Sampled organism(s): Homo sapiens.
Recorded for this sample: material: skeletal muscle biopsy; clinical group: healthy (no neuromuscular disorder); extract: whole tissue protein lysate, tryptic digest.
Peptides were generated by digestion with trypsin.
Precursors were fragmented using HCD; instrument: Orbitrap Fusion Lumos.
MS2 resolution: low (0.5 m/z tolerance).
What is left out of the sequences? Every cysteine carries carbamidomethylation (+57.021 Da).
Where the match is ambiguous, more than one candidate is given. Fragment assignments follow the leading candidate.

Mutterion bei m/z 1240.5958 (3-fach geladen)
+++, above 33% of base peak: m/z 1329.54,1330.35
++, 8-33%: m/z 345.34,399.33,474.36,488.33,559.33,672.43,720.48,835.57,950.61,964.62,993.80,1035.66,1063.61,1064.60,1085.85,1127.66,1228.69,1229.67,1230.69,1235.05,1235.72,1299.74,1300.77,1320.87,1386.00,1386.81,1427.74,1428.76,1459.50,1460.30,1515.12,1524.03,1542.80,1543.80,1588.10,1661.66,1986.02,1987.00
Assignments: 345.34 is y3; 399.33 is b3; 474.36 is y4; 720.48 is y6; 835.57 is y7; 964.62 is y8; 993.80 is y17 2+; 1035.66 is a8; 1063.61 is b8; 1064.60 is b8 13C; 1085.85 is y19 2+; 1127.66 is y9; 1228.69 is y10; 1229.67 is y10 13C; 1235.05 is parent-H2O 3+; 1299.74 is y11; 1300.77 is y11 13C; 1329.54 is y23 2+; 1386.00 is y24 2+; 1427.74 is y12; 1428.76 is y12 13C; 1459.50 is y25 2+; 1542.80 is y13; 1543.80 is y13 13C; 1588.10 is y27 2+; 1661.66 is y28 2+; 1986.02 is y17; 1987.00 is y17 13C
Potential peptides:
1. [Formyl]-KIEFEQFLPMMQAISNNKDQATYEDFVEGLR, 80%
2. something else, 20%